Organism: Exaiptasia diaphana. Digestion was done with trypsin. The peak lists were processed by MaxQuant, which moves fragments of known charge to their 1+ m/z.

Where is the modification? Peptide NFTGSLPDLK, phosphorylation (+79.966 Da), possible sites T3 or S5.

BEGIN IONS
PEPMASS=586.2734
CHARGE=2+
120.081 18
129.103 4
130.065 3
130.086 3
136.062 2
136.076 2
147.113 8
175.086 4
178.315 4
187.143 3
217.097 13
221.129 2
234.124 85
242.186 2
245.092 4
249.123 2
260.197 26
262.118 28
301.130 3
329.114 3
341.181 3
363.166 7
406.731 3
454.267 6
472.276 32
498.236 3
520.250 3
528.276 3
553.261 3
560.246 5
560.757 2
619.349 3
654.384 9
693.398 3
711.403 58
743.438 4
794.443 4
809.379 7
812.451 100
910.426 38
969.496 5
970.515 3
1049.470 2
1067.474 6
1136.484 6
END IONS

The modification is located at S5, i.e. NFTGS(ph)LPDLK. When tested against b_3 at 363.166 and y_7 at 809.379, the placement at S5 holds and the placement at T3 does not.

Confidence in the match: 99%
Labelled peaks:
| m/z | ion |
|---|---|
| 120.081 | F immonium |
| 129.103 | y_1-H2O |
| 130.086 | y_1-NH3 |
| 147.113 | y_1 |
| 221.129 | FT-CO internal |
| 234.124 | a_2 |
| 242.186 | y_2-H2O |
| 245.092 | b_2-NH3 |
| 249.123 | FT internal |
| 260.197 | y_2 |
| 262.118 | b_2 |
| 363.166 | b_3 |
| 406.731 | y_8-H3PO4 2+ |
| 454.267 | y_4-H2O |
| 472.276 | y_4 |
| 520.250 | y_9-H2O 2+ |
| 654.384 | y_6-H3PO4 |
| 711.403 | y_7-H3PO4 |
| 809.379 | y_7 |
| 812.451 | y_8-H3PO4 |
| 910.426 | y_8 |